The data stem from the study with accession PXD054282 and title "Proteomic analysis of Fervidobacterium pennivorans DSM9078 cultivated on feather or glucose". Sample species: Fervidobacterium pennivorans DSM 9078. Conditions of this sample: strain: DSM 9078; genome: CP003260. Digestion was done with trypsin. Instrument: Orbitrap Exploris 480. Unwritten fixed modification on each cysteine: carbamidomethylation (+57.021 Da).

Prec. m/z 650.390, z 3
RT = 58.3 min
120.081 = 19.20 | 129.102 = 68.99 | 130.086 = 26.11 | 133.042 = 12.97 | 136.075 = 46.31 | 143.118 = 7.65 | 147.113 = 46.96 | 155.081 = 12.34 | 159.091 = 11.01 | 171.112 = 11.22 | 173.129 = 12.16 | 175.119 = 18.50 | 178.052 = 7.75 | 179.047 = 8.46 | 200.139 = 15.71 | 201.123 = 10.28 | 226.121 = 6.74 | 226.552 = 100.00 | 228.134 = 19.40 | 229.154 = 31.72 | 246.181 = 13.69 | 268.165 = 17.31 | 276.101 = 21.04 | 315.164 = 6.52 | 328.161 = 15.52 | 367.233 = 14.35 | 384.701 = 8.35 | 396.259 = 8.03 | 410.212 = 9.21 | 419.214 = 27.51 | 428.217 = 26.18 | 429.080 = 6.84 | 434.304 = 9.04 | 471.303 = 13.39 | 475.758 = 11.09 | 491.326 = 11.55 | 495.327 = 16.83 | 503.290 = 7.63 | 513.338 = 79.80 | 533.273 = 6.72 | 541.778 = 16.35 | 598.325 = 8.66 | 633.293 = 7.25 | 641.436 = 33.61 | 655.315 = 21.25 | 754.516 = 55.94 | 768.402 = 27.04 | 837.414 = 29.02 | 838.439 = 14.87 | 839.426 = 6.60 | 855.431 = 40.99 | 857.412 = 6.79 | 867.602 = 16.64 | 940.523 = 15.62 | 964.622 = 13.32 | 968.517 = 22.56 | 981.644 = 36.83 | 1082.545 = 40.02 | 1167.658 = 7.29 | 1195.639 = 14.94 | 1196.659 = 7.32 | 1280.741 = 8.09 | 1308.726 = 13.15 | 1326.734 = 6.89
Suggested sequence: TPDRGQISINIIKPGIVK (confidence 99%)
Modifications: none | Chemical formula: C87H153N25O25 | Calculated mass: 1948.1469 Da | Explained intensity: 68% | Bonds covered: 10 of 17 | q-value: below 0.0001 | Order taken from the database: T1-Q6, P14-I16
What each peak is:
120.081 = 19.20 (unknown) | 129.102 = 68.99 (y1-H2O+) | 130.086 = 26.11 (y1-NH3+) | 133.042 = 12.97 (unknown) | 136.075 = 46.31 (unknown) | 143.118 = 7.65 (unknown) | 147.113 = 46.96 (y1+) | 155.081 = 12.34 (int. PG) | 159.091 = 11.01 (unknown) | 171.112 = 11.22 (a2+) | 173.129 = 12.16 (int. IS-CO) | 175.119 = 18.50 (unknown) | 178.052 = 7.75 (unknown) | 179.047 = 8.46 (unknown) | 200.139 = 15.71 (int. IN-CO) | 201.123 = 10.28 (int. IS) | 226.121 = 6.74 (unknown) | 226.552 = 100.00 (unknown) | 228.134 = 19.40 (int. IN) | 229.154 = 31.72 (y2-NH3+) | 246.181 = 13.69 (y2+) | 268.165 = 17.31 (int. PGI) | 276.101 = 21.04 (unknown) | 315.164 = 6.52 (int. SIN) | 328.161 = 15.52 (b6++) | 367.233 = 14.35 (int. PGIV) | 384.701 = 8.35 (b7++) | 396.259 = 8.03 (int. IKPG) | 410.212 = 9.21 (unknown) | 419.214 = 27.51 (b8-H2O++) | 428.217 = 26.18 (b8++) | 429.080 = 6.84 (unknown) | 434.304 = 9.04 (y8++) | 471.303 = 13.39 (unknown) | 475.758 = 11.09 (b9-H2O++) | 491.326 = 11.55 (y9++) | 495.327 = 16.83 (unknown) | 503.290 = 7.63 (unknown) | 513.338 = 79.80 (y5+) | 533.273 = 6.72 (b10-NH3++) | 541.778 = 16.35 (b10++) | 598.325 = 8.66 (b11++) | 633.293 = 7.25 (unknown) | 641.436 = 33.61 (y6+) | 655.315 = 21.25 (b6+) | 754.516 = 55.94 (y7+) | 768.402 = 27.04 (b7+) | 837.414 = 29.02 (b8-H2O+) | 838.439 = 14.87 (unknown) | 839.426 = 6.60 (unknown) | 855.431 = 40.99 (b8+) | 857.412 = 6.79 (unknown) | 867.602 = 16.64 (y8+) | 940.523 = 15.62 (a9+) | 964.622 = 13.32 (y9-NH3+) | 968.517 = 22.56 (b9+) | 981.644 = 36.83 (y9+) | 1082.545 = 40.02 (unknown) | 1167.658 = 7.29 (unknown) | 1195.639 = 14.94 (b11+) | 1196.659 = 7.32 (unknown) | 1280.741 = 8.09 (unknown) | 1308.726 = 13.15 (b12+) | 1326.734 = 6.89 (unknown)